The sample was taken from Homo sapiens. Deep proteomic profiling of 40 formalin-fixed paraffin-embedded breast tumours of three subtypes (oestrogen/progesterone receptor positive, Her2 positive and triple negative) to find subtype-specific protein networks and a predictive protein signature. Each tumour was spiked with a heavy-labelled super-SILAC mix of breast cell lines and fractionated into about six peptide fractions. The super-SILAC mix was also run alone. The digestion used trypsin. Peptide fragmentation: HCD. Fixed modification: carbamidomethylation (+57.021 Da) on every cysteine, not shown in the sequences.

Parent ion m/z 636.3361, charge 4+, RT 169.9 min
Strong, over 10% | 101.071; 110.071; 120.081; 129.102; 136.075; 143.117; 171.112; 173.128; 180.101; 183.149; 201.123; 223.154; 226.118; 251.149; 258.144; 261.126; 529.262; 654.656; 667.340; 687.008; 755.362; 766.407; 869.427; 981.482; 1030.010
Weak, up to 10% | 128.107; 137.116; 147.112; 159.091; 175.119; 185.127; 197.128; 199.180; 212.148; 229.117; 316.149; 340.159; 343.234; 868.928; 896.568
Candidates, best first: {"TVGLLPPQNIHISDEWYTRFR": "fairly confident, 90%"}
Molecular formula: C117H176N32O32
Precursor error: +1.0 ppm
Matched intensity: 76%
From protein: Collagen alpha-1(XII) chain (COL12A1, Q99715)
Protein positions: 2113-2133
Taxon: Homo sapiens
Residues whose order the peaks leave open: T1-V2, P7-Q8, N9-I10, H11-D14, E15-F20
Labelled peaks: 175.119 (y1), 529.262 (y7++), 755.362 (y11++), 868.928 (y13++), 981.482 (y15++), 654.656 (y15+++), 1030.010 (y16++), 687.008 (y16+++), 201.123 (b2), 258.144 (b3), 173.128 (a2), 143.117 (int. GL-CO), 171.112 (int. GL), 223.154 (int. IH-CO), 226.118 (int. PQ), 251.149 (int. IH), 316.149 (int. ISD), 340.159 (int. PQN), 101.071 (Imm-Q), 110.071 (Imm-H), 120.081 (Imm-F), 136.075 (Imm-Y), 159.091 (Imm-W), 869.427 (y13++ iso1)